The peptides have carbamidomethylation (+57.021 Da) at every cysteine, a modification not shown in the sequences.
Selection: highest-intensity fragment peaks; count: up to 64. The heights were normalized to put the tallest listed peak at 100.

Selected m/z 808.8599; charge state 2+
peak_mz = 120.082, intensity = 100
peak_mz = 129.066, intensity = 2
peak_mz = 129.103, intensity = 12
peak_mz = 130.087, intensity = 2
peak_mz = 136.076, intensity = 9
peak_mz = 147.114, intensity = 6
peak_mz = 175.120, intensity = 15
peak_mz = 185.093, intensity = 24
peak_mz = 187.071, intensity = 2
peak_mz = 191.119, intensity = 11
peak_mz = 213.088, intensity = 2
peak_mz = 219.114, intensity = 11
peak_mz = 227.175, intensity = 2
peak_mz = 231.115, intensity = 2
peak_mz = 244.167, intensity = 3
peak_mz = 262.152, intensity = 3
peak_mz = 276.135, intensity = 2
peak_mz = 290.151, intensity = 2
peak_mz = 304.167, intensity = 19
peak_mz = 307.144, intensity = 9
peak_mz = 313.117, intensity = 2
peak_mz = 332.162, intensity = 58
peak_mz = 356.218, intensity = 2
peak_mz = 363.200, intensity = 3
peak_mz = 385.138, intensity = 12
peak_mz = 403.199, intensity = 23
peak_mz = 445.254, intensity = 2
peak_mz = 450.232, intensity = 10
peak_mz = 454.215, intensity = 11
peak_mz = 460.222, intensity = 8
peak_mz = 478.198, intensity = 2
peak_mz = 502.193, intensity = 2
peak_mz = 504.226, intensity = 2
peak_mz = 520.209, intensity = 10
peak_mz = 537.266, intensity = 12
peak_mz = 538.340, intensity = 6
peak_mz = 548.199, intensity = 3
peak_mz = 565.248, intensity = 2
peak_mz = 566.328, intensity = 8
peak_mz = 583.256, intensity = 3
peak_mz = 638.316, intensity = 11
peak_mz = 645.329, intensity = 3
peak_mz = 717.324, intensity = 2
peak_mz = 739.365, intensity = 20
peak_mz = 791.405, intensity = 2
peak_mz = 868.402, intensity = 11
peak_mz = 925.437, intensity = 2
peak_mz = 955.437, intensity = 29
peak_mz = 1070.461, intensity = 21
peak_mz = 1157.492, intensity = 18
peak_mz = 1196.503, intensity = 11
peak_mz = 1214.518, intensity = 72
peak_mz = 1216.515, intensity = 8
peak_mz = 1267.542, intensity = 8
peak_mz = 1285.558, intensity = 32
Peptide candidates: {"(ac)-AAFAGSDSETTSSTSR": "99%"}
Chemical formula: C64H101N19O30 | Order taken from the database: A1-A2
Labelled peaks: 175.120 y1; 262.152 y2; 363.200 y3; 450.232 y4; 537.266 y5; 638.316 y6; 739.365 y7; 868.402 y8; 955.437 y9; 1070.461 y10; 1157.492 y11; 1214.518 y12; 1285.558 y13; 185.093 b2; 332.162 b3; 403.199 b4; 460.222 b5; 1196.503 y12-H2O; 1267.542 y13-H2O; 304.167 a3; 129.066 int AG; 191.119 int AF-CO; 219.114 int AF; 276.135 int FAG; 290.151 int AFA; 120.082 imm(F)

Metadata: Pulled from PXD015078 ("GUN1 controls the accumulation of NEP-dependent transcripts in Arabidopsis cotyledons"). Sample: Arabidopsis thaliana. Recorded for this sample: strain: Col-0; genotype: wild type; material: seedlings (cotyledons); treatment: lincomycin; time: 6 days after sowing; extract: soluble protein fraction. Enzymatic digestion was performed using trypsin. The data come from Q Exactive.